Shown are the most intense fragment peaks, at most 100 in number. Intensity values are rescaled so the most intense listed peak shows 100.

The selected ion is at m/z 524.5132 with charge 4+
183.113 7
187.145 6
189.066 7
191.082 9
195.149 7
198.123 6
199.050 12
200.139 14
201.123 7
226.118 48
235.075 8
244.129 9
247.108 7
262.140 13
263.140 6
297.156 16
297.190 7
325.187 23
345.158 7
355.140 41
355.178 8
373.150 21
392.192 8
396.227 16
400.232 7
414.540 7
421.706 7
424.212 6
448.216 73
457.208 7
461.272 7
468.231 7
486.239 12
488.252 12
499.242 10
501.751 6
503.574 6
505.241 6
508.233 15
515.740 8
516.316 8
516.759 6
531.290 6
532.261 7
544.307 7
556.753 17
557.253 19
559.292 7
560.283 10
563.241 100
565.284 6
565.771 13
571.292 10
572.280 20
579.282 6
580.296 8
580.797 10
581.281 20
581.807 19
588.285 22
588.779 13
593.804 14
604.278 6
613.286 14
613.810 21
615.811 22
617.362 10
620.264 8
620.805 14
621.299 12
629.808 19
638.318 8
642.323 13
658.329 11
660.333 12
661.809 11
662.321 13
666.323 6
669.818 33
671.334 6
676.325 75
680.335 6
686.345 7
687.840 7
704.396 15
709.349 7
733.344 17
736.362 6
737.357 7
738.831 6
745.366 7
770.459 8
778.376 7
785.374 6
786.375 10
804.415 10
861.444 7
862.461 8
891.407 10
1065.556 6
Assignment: APQVYTIPPPKEQM(ox)AKDK plus a potassium ion in place of a proton (+37.956 Da), site not determined
Confidence: low, 40%
Observed mass: 2094.024 Da
What each peak is:
| m/z | ion |
|---|---|
| 244.13 | y2-H2O |
| 262.14 | y2 |
| 297.16 | b3 |
| 396.23 | b4 |
| 461.27 | y4 |
| 531.29 | a5 |
| 544.31 | y5-CH4SO |
| 559.29 | b5 |
| 604.28 | y10-H2O^2 |
| 613.29 | y10^2 |
| 642.32 | b6-H2O |
| 660.33 | b6 |
| 661.81 | y11^2 |
| 671.33 | b12-H2O^2 |
| 680.34 | b12^2 |
| 709.35 | y12-H2O^2 |
| 736.36 | y6 |

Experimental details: Proteolysis: trypsin. Fragmentation by HCD; spectra measured on Q Exactive.